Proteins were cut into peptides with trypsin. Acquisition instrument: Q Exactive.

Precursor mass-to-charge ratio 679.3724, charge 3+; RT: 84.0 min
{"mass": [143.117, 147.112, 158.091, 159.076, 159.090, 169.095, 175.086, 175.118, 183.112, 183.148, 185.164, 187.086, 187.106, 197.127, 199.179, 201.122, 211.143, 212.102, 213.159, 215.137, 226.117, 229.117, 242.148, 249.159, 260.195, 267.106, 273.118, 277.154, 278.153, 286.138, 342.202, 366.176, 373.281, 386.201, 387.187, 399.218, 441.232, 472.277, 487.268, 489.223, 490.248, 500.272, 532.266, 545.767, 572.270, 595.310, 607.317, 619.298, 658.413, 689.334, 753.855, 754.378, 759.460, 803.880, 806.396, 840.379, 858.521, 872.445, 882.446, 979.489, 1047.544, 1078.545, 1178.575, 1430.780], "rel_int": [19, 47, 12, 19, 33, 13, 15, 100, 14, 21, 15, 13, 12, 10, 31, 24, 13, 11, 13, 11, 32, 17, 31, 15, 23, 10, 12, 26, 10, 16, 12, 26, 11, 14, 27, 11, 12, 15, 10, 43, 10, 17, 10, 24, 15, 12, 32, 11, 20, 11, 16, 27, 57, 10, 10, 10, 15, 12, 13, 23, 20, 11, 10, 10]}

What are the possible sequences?
IQVEHPITEMVTGIDLIK - almost certain

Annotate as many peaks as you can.
147.112,y_1+
260.195,y_2+
373.281,y_3+
658.413,y_6+
759.460,y_7+
858.521,y_8+
242.148,b_2+
607.317,b_5+
1047.544,b_9+
1178.575,b_10+
286.138,int GID
342.202,int IDL
366.176,int VEH
387.187,int TGID
399.218,int GIDL
441.232,int PITE
572.270,int PITEM